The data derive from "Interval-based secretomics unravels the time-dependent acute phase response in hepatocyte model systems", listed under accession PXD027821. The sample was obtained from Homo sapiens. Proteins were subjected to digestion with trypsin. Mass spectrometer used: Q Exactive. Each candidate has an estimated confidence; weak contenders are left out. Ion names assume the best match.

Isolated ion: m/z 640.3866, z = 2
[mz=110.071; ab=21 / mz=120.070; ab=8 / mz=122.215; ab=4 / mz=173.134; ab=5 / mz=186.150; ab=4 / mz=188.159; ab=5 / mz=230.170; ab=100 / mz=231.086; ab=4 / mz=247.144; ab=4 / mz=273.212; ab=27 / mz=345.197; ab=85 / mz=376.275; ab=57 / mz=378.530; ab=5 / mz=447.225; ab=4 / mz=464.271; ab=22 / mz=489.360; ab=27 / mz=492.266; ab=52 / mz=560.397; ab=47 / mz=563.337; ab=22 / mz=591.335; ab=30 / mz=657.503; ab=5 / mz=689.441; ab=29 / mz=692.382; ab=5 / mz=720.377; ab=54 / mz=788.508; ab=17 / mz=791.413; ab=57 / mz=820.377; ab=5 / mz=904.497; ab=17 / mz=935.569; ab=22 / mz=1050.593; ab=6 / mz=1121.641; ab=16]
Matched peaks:
  230.17 whole tag
  247.14 internal FV
  345.20 b1
  376.28 y1
  447.23 internal FVEA
  464.27 a2
  489.36 y2
  492.27 b2
  560.40 y3
  563.34 a3
  591.34 b3
  689.44 y4
  692.38 a4
  720.38 b4
  788.51 y5
  791.41 b5
  904.50 b6
  935.57 y6
Best candidate: [TMT6plex]-DFVEALK[TMT6plex]
Posterior probability: 99%
Other candidates: n/a
Mods: a TMT 6/10/11-plex tag on the N-terminus and a TMT 6/10/11-plex tag on K7; Chemical formula: C54[13C]8H100N10[15N]2O16; Calculated monoisotopic mass: 1278.7589 Da; Error: -0.2 ppm; Explained intensity: 85%; Bonds covered: 6 of 6; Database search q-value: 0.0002; Organism: Homo sapiens